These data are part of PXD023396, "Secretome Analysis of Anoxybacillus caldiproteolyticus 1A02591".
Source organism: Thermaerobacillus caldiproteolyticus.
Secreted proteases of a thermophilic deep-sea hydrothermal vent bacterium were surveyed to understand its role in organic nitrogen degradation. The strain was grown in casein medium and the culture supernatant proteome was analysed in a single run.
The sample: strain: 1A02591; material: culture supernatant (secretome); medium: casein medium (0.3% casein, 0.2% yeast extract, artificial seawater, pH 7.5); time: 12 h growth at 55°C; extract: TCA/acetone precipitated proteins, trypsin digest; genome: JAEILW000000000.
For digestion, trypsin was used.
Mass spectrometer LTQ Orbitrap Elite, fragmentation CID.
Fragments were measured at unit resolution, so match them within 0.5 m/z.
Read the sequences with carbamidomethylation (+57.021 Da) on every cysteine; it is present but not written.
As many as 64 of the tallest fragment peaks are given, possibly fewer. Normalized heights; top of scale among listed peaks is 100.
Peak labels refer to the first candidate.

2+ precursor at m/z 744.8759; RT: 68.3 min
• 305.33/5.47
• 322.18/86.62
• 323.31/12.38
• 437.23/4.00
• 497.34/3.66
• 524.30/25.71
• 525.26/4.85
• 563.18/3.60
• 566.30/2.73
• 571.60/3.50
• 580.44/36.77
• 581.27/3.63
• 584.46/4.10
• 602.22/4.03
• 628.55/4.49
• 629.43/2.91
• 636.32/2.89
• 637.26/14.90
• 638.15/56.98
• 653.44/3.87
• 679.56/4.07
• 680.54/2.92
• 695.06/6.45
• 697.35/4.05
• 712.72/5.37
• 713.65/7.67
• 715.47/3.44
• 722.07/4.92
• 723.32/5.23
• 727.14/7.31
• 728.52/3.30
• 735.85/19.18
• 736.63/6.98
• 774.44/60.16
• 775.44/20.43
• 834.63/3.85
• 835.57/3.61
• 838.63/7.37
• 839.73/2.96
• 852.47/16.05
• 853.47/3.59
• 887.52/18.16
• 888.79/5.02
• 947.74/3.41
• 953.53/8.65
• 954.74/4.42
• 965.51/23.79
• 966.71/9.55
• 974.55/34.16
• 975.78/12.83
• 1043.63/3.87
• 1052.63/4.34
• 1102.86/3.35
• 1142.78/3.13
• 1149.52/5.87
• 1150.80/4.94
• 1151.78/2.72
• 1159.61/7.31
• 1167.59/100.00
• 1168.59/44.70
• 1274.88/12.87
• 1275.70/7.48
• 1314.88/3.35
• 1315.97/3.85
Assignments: y2 (322.18), y3 (437.23), y4 (524.30), y5 (637.26), y6 (774.44), y7 (887.52), y8 (974.55), y10 (1159.61), y10^2+ (580.44), y11^2+ (638.15), b6 (602.22), b7 (715.47), b8 (852.47), b9 (965.51), b10 (1052.63), b11 (1167.59), b5-H2O (497.34), b7-H2O (697.35), b11-H2O (1149.52), parent-H2O^2+ (735.85), y4 13C (525.26), y6 13C (775.44), b8 13C (853.47), b11 13C (1168.59)
Putative peptide: TIDGQSIHLSDFR (very strong, 99%)
PTMs: none | Elemental formula: C64H101N19O22 | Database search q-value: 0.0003 | From protein: Peroxiredoxin (HNR31_002267, A0A7V9Z7I8) | Taxon: Thermaerobacillus caldiproteolyticus | Neutral mass: 1487.737 Da | Stretches of unproven order: T1-I2, G4-Q5, F12-R13